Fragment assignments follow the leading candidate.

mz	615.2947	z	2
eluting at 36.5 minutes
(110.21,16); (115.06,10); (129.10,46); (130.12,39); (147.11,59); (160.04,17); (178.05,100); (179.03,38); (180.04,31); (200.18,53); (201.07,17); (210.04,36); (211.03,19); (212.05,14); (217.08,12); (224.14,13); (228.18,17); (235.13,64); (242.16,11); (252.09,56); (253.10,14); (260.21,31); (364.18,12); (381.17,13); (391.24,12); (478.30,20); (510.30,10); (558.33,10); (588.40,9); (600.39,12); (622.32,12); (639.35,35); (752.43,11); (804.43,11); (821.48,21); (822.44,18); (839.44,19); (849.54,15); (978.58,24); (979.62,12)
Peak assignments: 235.13 b2-NH3, 147.11 y1, 252.09 b2, 129.10 y1-H2O, 639.35 b5, 260.21 y2, 978.58 y8, 821.48 b7-H2O, 478.30 y4, 839.44 b7, 110.21 immonium H, 849.54 y7, 381.17 b3, 224.14 a2, 979.62 y8 isotope, 364.18 b3-NH3, 391.24 y3, 622.32 b5-NH3, 242.16 y2-H2O, 752.43 b6, 558.33 y9^2, 510.30 b4
Best hit: NHEEEISMLK
How sure: confident, 99%
Alternative assignments: -
Mods: none
Calculated monoisotopic mass: 1228.5758 Da
Explained intensity: 53%
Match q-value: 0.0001
Neutral mass: 1228.575 Da

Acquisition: Peptides were produced with trypsin as the protease. Acquired with HCD fragmentation. MS2 resolution: low (0.5 m/z tolerance).